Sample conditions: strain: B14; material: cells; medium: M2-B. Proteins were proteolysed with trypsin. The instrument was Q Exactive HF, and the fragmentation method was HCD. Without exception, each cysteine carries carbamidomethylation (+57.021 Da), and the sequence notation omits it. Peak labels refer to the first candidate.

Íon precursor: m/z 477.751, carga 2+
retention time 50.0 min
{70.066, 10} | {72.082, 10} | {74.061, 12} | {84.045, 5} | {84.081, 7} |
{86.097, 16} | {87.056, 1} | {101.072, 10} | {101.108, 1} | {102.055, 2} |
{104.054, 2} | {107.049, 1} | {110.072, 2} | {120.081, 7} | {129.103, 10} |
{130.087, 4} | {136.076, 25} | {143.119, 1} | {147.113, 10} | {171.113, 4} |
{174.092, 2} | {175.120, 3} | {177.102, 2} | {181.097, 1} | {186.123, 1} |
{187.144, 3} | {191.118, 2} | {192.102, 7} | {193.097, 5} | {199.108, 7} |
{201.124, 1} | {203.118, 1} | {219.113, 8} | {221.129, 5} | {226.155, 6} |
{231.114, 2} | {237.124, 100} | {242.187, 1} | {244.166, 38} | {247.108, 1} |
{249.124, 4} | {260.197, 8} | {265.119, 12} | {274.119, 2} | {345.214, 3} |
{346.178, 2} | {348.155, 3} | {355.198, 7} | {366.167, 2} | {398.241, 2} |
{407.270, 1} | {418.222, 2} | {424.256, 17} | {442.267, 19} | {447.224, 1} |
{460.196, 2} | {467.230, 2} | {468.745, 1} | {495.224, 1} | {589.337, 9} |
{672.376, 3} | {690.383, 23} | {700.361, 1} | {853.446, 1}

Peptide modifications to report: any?
No, none.

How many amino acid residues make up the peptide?
Length: 8 residues.

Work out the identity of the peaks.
{"y1+": 147.113, "y2+": 244.166, "y3+": 345.214, "y4+": 442.267, "y5+": 589.337, "y6+": 690.383, "y7+": 853.446, "b2+": 265.119, "b3+": 366.167, "y1-H2O+": 129.103, "y1-NH3+": 130.087, "y2-H2O+": 226.155, "y4-H2O+": 424.256, "y6-H2O+": 672.376, "y7-H2O++": 418.222, "b2-H2O+": 247.108, "b3-H2O+": 348.155, "b4-H2O+": 495.224, "a1+": 74.061, "a2+": 237.124, "parent-H2O++": 468.745, "int PT-CO": 171.113, "int PT-H2O": 181.097, "int PT": 199.108, "int TF-CO": 221.129, "int TF-H2O": 231.114, "int TF": 249.124, "int TFP": 346.178, "int TFPT": 447.224, "immonium P": 70.066, "immonium K-NH3": 84.081, "immonium K": 101.108, "immonium F": 120.081, "immonium Y": 136.076}

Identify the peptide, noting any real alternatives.
TYTFPTPK
Chance of being right: 99%

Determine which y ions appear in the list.
y1, y2, y3, y4, y5, y6 and y7.

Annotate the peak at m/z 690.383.
m/z 690.383 is due to y6+, that is, the last 6 residues (TFPTPK), charge 1+.

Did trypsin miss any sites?
Missed cleavages: none.